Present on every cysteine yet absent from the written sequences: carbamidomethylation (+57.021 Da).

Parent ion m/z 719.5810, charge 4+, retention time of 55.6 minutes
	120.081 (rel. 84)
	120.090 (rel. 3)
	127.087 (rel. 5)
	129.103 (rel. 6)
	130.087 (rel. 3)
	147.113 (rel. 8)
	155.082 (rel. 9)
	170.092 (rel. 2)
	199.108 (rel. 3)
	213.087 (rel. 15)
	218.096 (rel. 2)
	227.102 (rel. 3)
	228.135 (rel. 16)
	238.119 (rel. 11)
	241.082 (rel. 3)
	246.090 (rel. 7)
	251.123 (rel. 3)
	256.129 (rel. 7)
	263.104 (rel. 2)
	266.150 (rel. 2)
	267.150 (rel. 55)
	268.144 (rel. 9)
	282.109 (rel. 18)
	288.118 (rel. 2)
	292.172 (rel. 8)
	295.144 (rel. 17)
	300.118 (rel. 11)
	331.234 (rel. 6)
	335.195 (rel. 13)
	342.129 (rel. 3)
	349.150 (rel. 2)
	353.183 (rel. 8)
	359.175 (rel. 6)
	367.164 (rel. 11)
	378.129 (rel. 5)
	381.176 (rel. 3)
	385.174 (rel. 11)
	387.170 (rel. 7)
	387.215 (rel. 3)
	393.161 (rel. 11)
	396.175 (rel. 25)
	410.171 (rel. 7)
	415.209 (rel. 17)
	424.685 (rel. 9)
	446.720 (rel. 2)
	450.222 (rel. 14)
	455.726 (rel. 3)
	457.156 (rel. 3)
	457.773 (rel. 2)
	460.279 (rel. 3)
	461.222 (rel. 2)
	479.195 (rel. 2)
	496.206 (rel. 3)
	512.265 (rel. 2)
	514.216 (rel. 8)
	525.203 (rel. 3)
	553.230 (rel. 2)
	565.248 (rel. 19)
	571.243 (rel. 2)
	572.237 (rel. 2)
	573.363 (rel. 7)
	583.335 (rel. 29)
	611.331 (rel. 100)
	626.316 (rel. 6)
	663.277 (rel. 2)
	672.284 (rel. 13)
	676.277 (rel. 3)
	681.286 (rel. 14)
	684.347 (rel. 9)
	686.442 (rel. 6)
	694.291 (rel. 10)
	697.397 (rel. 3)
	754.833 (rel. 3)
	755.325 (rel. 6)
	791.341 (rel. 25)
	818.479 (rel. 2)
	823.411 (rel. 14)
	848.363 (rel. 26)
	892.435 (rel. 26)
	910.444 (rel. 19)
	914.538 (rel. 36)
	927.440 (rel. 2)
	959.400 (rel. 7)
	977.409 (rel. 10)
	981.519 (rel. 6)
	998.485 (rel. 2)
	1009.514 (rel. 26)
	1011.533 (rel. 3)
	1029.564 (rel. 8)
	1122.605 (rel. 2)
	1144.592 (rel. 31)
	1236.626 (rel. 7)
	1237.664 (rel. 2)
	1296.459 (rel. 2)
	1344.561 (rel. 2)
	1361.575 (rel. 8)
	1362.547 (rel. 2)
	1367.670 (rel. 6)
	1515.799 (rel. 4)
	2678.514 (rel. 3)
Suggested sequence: [Gln->pyro-Glu]-QRFPVPDSVLNMFPGTEEGPEDDSTK
How sure: 99%
Calculated monoisotopic mass: 2874.3018 Da
Backbone bonds with an ion: 19 of 25
Source protein: U6 snRNA phosphodiesterase 1 (USB1, Q9BQ65)
Position in protein: 41-66
Residues the ladder does not order: Q1-R2, P6-D7, P14-E17, S24-T25
Peaks accounted for: 147.113 -> y1 | 335.195 -> y3 | 450.222 -> y4 | 565.248 -> y5 | 694.291 -> y6 | 791.341 -> y7 | 396.175 -> y7^2 | 848.363 -> y8 | 424.685 -> y8^2 | 977.409 -> y9 | 1361.575 -> y13 | 681.286 -> y13^2 | 754.833 -> y14^2 | 268.144 -> b2 | 415.209 -> b3 | 512.265 -> b4 | 611.331 -> b5 | 823.411 -> b7 | 910.444 -> b8 | 455.726 -> b8^2 | 1009.514 -> b9 | 1122.605 -> b10 | 1236.626 -> b11 | 1367.670 -> b12 | 684.347 -> b12^2 | 129.103 -> y1-H2O | 130.087 -> y1-NH3 | 676.277 -> y6-H2O | 387.170 -> y7-H2O^2 | 959.400 -> y9-H2O | 1344.561 -> y13-NH3 | 672.284 -> y13-H2O^2 | 892.435 -> b8-H2O | 446.720 -> b8-H2O^2 | 387.215 -> a3 | 583.335 -> a5 | 981.519 -> a9 | 127.087 -> int. PG-CO | 155.082 -> int. PG | 199.108 -> int. PE-CO | 213.087 -> int. PD | 218.096 -> int. NM-CO | 227.102 -> int. PE | 228.135 -> int. LN | 238.119 -> int. PGT-H2O | 246.090 -> int. NM | 256.129 -> int. PGT | 282.109 -> int. PDS-H2O | 288.118 -> int. GTE | 300.118 -> int. PDS | 342.129 -> int. PED | 359.175 -> int. LNM | 385.174 -> int. PGTE | 393.161 -> int. NMF | 457.156 -> int. PEDD | 514.216 -> int. PGTEE | 626.316 -> int. PDSVLN | 120.081 -> imm F

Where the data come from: The sample comes from Homo sapiens. Digestion of the proteins employed trypsin. The spectra were recorded with HCD fragmentation.